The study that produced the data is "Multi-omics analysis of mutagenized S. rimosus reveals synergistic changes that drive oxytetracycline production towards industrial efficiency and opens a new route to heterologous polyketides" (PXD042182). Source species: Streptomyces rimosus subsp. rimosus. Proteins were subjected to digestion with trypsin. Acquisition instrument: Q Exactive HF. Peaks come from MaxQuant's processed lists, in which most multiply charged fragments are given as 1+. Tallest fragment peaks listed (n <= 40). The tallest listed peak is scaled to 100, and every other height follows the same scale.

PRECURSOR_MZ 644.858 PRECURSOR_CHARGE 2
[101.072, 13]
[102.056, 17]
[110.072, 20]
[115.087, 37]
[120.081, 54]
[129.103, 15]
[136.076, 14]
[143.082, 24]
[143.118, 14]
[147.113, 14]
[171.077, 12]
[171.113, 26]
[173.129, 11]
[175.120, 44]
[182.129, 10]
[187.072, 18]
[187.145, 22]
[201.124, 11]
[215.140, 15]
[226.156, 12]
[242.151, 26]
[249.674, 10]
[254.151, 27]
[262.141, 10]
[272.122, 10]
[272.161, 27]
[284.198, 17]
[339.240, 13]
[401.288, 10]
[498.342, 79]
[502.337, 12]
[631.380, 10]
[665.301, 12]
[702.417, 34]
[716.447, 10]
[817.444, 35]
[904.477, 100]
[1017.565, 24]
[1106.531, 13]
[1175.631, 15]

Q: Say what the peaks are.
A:
102.056 E immonium
143.118 a2
171.113 b2
173.129 int(LS-28)
175.120 y1
187.072 int(DA)
187.145 int(TL-28)
201.124 int(LS)
215.140 int(TL)
254.151 b3-18
272.161 b3
401.288 y3
502.337 y4
631.380 y5
702.417 y6
817.444 y7
904.477 y8
1017.565 y9
1175.631 y11

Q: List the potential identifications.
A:
  LGTLSDAETLIR - 0.99

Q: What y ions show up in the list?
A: y1, y3, y4, y5, y6, y7, y8, y9 and y11.

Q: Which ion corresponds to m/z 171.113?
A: The signal at m/z 171.113 corresponds to b2, namely the first 2 residues (LG), charge 1+.

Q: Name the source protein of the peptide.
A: Peptidase C39-like domain-containing protein (SRIMR7_34660, A0ABY3ZBZ1), residues 334 to 345.